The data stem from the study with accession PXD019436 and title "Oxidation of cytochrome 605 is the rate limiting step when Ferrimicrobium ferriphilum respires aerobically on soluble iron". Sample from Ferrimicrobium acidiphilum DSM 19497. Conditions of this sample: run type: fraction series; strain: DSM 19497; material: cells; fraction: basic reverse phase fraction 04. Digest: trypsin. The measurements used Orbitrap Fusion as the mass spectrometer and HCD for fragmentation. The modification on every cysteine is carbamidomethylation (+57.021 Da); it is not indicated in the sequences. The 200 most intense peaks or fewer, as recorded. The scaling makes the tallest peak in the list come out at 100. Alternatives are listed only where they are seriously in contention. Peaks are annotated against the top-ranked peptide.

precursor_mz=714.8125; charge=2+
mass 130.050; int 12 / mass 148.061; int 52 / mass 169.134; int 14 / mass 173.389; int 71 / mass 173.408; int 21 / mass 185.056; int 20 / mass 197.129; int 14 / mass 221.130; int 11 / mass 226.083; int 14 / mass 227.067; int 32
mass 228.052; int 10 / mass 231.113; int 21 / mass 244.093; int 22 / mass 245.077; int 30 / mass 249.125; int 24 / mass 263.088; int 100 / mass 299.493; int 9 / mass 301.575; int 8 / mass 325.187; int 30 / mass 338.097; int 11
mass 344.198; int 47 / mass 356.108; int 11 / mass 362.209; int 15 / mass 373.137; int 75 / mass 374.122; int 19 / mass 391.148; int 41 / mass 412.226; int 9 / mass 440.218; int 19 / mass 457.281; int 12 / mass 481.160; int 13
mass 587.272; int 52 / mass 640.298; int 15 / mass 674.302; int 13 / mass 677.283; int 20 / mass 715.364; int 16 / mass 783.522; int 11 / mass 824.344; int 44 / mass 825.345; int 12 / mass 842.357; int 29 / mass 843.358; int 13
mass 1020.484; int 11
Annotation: y1 148.061 | y2 263.088 | y3 391.148 | y5 587.272 | y6 674.302 | b2 249.125 | b3 362.209 | b5 640.298 | b7 842.357 | y1-18 130.050 | y2-18 245.077 | y3-18 373.137 | y3-17 374.122 | b2-18 231.113 | b3-18 344.198 | b7-18 824.344 | b9-18 1020.484 | a2 221.130 | int(PV-28) 169.134 | int(PV) 197.129 | int(QD) 244.093 | int(PVQ) 325.187 | int(PVQD) 440.218 | int(YDDS) 481.160 | b7-18+i 825.345 | b7+i 843.358
Shortlist:
  FTIYDDSPVQDE: 99%
PTMs: none
Elemental formula: C63H89N13O25
Backbone bonds with an ion: 8 of 11
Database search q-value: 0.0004
Species: Ferrimicrobium acidiphilum
Termini: one end was not made by the enzyme